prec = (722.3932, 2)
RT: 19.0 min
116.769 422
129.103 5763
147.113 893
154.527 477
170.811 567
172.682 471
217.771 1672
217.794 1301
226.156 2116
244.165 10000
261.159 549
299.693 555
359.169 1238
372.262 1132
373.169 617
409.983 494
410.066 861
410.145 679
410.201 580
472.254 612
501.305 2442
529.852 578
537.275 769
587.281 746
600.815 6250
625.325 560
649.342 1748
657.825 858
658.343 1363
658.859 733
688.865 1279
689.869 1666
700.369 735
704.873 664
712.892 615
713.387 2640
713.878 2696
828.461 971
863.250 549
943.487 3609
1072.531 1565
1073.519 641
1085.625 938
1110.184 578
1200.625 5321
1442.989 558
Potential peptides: {"RSDVELKDEKPK": "99%"}
Molecular formula: C61H106N18O22 | Calculated mass: 1442.7729 Da | Share of listed intensity explained: 70% | Protein match: UPF3 regulator of nonsense transcripts homolog B (yeast) (Upf3b, Q3ULL6) | Protein positions: 311-322 | Measured neutral mass: 1442.772 Da
Interpreted peaks: 147.113 is y1; 244.165 is y2; 372.262 is y3; 501.305 is y4; 1085.625 is y9; 359.169 is b3; 587.281 is b5; 700.369 is b6; 828.461 is b7; 943.487 is b8; 1072.531 is b9; 1200.625 is b10; 600.815 is b10^2+; 649.342 is b11^2+; 129.103 is y1-H2O; 226.156 is y2-H2O; 713.387 is parent-H2O^2+; 713.878 is parent-NH3^2+

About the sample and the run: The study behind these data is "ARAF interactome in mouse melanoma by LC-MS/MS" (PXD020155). Sample from Mus musculus. The sample: strain: NRAS-mutated mouse melanoma cells; material: cultured melanoma cells; medium: HAM F-12 with 10% fetal bovine serum; extract: anti-ARAF immunoprecipitation, on-bead tryptic digest. Digested with trypsin. The instrument in this experiment was Q Exactive HF-X; ions were fragmented by HCD.